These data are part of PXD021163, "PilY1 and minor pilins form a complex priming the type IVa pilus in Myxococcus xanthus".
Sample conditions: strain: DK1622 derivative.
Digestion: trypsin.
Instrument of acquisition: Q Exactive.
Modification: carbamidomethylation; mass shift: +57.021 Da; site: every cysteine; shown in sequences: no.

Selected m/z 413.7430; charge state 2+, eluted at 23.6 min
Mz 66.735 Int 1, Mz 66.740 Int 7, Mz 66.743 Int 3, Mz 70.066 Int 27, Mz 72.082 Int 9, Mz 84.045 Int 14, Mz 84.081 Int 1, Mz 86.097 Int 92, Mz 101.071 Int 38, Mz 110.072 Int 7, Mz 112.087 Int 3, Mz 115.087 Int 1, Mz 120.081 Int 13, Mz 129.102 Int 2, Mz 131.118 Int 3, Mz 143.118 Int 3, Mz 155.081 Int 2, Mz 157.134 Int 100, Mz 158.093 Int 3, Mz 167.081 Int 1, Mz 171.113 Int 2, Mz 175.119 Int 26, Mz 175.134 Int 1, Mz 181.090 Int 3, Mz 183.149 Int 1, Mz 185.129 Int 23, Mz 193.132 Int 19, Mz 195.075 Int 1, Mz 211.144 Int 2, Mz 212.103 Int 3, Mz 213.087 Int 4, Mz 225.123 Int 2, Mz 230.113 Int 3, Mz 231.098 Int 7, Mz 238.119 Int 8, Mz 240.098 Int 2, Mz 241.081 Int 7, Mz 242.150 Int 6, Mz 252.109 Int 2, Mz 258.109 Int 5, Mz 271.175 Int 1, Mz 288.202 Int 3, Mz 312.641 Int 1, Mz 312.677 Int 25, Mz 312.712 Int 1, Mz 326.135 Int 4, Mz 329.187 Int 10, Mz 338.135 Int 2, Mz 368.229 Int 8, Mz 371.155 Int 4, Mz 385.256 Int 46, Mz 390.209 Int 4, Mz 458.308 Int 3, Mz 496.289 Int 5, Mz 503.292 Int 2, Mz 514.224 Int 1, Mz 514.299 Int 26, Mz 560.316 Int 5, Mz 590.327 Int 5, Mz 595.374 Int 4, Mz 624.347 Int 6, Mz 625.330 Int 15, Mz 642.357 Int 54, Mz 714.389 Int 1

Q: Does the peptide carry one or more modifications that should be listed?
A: None.

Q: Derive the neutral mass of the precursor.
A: 825.471 Da, from (m/z − 1.00728) × 2.

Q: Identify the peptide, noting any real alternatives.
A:
- ALQEPLR (prob. 0.99)

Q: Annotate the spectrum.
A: imm(P) at 70.066 | imm(E-H2O) at 84.045 | imm(L/I) at 86.097 | imm(Q) at 101.071 | imm(R-NH3) at 112.087 | a2 at 157.134 | y1-NH3 at 158.093 | y1 at 175.119 | int. PL-CO at 183.149 | b2 at 185.129 | int. PL at 211.144 | int. QE-CO at 230.113 | int. QE-H2O at 240.098 | int. LQ at 242.150 | int. QE at 258.109 | y2-NH3 at 271.175 | y2 at 288.202 | y5-H2O 2+ at 312.677 | y3-NH3 at 368.229 | y3 at 385.256 | y4-H2O at 496.289 | y4 at 514.299 | y5-H2O at 624.347 | y5-NH3 at 625.330 | y5 at 642.357
Looks chimeric with: LGPGLGGTR/2 at m/z 414.24, with b2 at 171.113 | y4 at 390.209 | y5 at 503.292 | y6 at 560.316 | y8 at 714.389